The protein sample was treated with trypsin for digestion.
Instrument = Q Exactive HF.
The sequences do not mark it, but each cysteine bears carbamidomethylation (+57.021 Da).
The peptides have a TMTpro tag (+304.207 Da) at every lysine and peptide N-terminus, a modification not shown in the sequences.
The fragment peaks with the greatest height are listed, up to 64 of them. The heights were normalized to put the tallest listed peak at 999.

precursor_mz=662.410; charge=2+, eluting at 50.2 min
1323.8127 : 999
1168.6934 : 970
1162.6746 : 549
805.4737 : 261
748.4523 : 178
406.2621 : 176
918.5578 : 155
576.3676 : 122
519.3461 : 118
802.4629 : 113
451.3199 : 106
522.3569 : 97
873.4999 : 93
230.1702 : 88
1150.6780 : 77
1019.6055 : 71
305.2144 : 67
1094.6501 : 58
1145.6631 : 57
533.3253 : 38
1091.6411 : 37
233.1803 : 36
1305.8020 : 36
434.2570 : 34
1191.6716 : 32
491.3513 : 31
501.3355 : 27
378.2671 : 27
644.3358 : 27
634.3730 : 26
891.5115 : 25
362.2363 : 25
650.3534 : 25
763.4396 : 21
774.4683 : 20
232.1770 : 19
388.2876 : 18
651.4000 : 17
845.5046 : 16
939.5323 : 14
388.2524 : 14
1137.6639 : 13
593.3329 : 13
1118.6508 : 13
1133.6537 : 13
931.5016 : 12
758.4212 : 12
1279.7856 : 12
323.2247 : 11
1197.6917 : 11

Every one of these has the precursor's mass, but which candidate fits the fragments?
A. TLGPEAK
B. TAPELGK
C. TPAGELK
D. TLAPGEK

A, namely TLGPEAK.

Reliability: very strong
Fragment ions:
m/z 305.2144: whole tag
m/z 378.2671: a1
m/z 406.2621: b1
m/z 451.3199: y1
m/z 491.3513: a2
m/z 501.3355: b2-H2O
m/z 519.3461: b2
m/z 522.3569: y2
m/z 576.3676: b3
m/z 634.3730: y3-NH3
m/z 651.4000: y3
m/z 748.4523: y4
m/z 774.4683: a5
m/z 802.4629: b5
m/z 805.4737: y5
m/z 845.5046: a6
m/z 873.4999: b6
m/z 918.5578: y6
m/z 1323.8127: parent